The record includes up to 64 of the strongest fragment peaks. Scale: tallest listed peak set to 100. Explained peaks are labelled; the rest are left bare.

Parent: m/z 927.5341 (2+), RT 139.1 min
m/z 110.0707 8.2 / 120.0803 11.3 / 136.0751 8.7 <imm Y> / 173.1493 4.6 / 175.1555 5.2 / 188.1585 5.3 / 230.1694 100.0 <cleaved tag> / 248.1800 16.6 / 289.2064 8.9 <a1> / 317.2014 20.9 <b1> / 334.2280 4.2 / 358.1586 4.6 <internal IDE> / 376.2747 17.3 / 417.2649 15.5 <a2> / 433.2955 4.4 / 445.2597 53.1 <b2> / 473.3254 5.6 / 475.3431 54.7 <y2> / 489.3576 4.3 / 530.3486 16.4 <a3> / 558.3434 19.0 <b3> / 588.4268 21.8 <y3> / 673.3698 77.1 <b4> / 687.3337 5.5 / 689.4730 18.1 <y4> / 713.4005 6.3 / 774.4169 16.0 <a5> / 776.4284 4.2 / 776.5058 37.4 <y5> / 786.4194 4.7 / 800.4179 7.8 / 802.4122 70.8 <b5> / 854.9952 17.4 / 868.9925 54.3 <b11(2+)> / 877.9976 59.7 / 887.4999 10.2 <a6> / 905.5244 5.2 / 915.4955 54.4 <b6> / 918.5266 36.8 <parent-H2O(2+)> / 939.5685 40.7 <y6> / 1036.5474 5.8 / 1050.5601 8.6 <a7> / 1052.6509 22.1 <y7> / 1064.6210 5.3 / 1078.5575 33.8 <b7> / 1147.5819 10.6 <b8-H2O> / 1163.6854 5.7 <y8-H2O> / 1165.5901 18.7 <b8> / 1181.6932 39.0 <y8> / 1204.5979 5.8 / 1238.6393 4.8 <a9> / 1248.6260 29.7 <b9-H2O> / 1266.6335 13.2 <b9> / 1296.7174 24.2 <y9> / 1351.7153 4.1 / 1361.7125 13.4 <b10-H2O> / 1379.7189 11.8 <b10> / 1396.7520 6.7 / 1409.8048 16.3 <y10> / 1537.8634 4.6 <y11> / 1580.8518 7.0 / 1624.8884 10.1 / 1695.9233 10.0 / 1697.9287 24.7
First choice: [TMT6plex]-SQIDELYSTIK[TMT6plex]V, 0.99
Mods: a TMT 6/10/11-plex tag on the N-terminus and a TMT 6/10/11-plex tag on K11; Elemental formula: C78[13C]8H142N16[15N]2O26; Theoretical neutral mass: 1853.0552 Da; Matched intensity: 78%; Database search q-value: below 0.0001; From protein: Long-chain-fatty-acid--CoA ligase (ACSL1, A0ABI7X0R7); Protein positions: 713-724; Measured neutral mass: 1853.054 Da; Order not fixed by the main ion series: none

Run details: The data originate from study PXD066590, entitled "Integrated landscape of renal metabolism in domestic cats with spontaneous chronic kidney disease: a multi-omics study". This one is from Felis catus. Conditions of this sample: material: kidney cortex. Cleaved with trypsin. MS/MS acquired on Orbitrap Fusion Lumos.